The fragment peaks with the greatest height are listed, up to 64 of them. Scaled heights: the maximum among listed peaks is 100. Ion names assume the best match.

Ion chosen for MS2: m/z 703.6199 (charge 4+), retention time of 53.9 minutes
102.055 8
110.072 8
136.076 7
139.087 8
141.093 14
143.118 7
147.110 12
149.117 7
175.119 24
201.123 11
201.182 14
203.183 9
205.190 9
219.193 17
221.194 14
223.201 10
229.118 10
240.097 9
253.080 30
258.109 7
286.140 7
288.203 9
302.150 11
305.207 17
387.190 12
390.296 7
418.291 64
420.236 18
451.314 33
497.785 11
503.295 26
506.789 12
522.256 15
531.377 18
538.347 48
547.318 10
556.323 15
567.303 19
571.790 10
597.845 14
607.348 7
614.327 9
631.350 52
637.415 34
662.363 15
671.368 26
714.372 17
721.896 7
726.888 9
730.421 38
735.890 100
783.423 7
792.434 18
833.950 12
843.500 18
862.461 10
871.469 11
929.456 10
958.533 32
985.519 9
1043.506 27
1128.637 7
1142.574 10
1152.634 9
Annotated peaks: 451.314 is y1 | 538.347 is y2 | 637.415 is y3 | 420.236 is b1 | 567.303 is b2 | 714.372 is b3 | 929.456 is b5 | 1043.506 is b6 | 1142.574 is b7 | 1152.634 is y8-18 | 102.055 is imm(E)
Proposed peptide: [+304.2054]-DFFTNNVLEQEDFATVVSK[+304.2054] (0.99)
PTMs: an iTRAQ 8-plex tag on the N-terminus and an iTRAQ 8-plex tag on K19
Error: -3.0 ppm
Matched intensity: 21%
Backbone bonds with an ion: 9 of 18
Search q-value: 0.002
Organism: Penaeus vannamei
Observed mass: 2810.450 Da
Order taken from the database: T4-N5, L8-V16
Apparently also in the isolation window: [+304.2054]-LQVEHTVTEEITGIDLVQSQIR, charge 4, m/z 703.89; its peaks: 175.119 is y1 | 288.203 is y2 | 631.350 is y5 | 730.421 is y6 | 843.500 is y7 | 1128.637 is y10

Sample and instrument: The specimen is from Penaeus vannamei. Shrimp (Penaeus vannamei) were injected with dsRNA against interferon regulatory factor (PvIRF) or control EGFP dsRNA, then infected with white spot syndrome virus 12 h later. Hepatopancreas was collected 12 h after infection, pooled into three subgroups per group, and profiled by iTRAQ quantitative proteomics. Experimental condition: material: hepatopancreas; treatment: white spot syndrome virus infection; time: 12 h post infection. The digesting enzyme was trypsin. Mass spectrometer: Q Exactive HF.